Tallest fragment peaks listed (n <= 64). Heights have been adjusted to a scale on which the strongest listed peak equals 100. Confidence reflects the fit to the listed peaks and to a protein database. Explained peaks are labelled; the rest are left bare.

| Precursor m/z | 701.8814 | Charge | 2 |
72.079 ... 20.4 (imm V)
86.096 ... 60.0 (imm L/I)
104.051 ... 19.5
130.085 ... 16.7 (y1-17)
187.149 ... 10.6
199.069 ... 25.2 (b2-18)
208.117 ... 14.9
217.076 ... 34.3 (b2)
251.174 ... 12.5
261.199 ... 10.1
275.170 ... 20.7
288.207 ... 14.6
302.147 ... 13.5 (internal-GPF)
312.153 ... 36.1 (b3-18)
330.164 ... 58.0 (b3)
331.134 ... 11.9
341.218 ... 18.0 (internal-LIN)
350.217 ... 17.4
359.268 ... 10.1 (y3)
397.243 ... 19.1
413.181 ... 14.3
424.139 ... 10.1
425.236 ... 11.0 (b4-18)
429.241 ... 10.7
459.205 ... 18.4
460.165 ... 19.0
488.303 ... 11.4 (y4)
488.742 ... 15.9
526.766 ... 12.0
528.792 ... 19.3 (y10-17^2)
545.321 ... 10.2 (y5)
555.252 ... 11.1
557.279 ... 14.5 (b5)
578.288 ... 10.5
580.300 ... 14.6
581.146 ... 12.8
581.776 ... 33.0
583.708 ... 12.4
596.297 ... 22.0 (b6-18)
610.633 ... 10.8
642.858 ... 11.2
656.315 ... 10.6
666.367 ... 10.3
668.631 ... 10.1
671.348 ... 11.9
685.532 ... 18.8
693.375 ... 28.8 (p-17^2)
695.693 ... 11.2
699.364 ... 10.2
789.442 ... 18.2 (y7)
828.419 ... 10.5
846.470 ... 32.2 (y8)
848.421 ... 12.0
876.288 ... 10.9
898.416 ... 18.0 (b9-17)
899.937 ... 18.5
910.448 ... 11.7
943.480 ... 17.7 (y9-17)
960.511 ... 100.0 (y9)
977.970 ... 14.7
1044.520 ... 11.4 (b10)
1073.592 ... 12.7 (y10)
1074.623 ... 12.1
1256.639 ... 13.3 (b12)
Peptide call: ESLINGPFGEVIK
ID confidence: 99%
Molecular formula: C64H103N15O20; Precursor mass error: -1.5 ppm; Backbone bonds with an ion: 9 of 12; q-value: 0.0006; Order not shown by the fragments: E1-S2, P7-F8, V11-I12

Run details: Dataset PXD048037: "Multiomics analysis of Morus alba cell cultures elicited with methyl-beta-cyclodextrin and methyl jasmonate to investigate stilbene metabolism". The sample material stems from Morus alba. Lyophilized cells washed, phenol protein extraction, methanol/ammonium acetate precipitation, trypsin digestion, C18 cleanup; Agilent 1290 UHPLC with AdvanceBio Peptide mapping column, 3-40% ACN gradient, 6550 iFunnel Q-TOF, Auto MS/MS top 20, label-free. Conditions of this sample: material: suspension culture cells; extract: total protein, phenol extraction, tryptic digest; time: 48 h. The enzyme used for digestion was trypsin. Instrument: 6550 iFunnel Q-TOF LC/MS, CID.